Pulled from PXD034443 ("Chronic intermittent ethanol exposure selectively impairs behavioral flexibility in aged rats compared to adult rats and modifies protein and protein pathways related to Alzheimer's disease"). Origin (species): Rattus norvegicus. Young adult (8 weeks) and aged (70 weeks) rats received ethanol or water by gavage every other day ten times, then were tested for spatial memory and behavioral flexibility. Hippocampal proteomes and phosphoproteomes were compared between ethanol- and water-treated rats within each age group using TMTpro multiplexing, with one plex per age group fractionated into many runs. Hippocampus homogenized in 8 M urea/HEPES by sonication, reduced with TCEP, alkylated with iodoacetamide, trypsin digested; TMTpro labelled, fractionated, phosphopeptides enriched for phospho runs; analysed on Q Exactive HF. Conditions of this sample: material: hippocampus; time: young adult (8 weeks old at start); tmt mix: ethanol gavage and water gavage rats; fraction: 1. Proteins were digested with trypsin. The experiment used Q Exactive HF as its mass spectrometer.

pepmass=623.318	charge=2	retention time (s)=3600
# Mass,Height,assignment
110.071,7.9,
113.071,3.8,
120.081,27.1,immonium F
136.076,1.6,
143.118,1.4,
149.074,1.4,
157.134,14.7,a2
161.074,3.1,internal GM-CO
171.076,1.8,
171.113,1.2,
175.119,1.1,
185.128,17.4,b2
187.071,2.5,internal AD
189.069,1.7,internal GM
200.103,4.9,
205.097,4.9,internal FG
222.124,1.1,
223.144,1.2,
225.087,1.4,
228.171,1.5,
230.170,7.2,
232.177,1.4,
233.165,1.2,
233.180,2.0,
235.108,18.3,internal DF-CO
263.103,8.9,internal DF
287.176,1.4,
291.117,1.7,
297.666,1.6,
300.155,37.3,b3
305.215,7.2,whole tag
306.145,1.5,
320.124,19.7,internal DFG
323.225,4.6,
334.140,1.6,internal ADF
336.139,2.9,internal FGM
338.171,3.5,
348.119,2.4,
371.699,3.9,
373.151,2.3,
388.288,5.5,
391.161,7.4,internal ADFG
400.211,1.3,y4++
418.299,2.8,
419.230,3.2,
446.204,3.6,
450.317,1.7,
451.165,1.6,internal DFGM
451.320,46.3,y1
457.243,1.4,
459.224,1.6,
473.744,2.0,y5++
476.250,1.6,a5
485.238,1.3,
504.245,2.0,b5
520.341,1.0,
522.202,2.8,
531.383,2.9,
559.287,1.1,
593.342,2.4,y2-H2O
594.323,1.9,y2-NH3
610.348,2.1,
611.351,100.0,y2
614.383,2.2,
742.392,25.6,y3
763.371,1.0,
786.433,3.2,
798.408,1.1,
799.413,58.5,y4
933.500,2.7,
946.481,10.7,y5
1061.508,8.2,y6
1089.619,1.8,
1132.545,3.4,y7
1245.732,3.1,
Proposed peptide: IADFGMC[Carbamidomethyl]K[TMTpro]
Match probability: 0.65
Also possible: LADFGMC[Carbamidomethyl]K[TMTpro], 0.30
Neutral mass: 1244.621 Da